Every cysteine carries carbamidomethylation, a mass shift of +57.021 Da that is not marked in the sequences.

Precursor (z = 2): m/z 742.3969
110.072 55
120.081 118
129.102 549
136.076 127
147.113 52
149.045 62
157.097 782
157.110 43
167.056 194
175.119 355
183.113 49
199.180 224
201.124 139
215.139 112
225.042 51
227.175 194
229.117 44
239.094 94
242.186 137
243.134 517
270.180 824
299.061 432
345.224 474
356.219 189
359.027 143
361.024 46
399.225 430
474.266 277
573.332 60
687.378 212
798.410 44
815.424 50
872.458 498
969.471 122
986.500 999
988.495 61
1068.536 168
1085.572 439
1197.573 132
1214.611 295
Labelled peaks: 175.119 y_1, 345.224 y_3, 474.266 y_4, 573.332 y_5, 687.378 y_6, 872.458 y_8, 986.500 y_9, 1085.572 y_10, 1214.611 y_11, 157.097 b_1, 270.180 b_2, 399.225 b_3, 157.110 y_1-H2O, 798.410 y_7-NH3, 969.471 y_9-NH3, 1068.536 y_10-NH3, 129.102 a_1, 242.186 a_2, 201.124 internal-EV-CO, 215.139 internal-IE-CO, 229.117 internal-EV, 243.134 internal-IE
Candidate: [+43.0058]-LIEVNGQNVEGLR
Estimated probability: 99%
Formula: C62H106N20O22 | Theoretical neutral mass: 1482.7791 Da | Error: +0.1 ppm | Cleavages seen: 10 of 12 | From protein: Na(+)/H(+) exchange regulatory cofactor NHE-RF2 (NHERF2, Q15599) | Location: 196-208

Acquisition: Species of origin: Homo sapiens. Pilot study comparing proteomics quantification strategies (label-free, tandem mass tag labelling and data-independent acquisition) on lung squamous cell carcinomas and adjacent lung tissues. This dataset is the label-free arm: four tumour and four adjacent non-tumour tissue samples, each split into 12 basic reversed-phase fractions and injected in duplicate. Recorded for this sample: material: lung tissue; clinical group: adjacent non-tumor lung; method: label-free LC-MS/MS, Q Exactive, basic reversed-phase fractionation; fraction: bRPLC fraction 01. Digested with trypsin. Tandem mass spectra were obtained by HCD.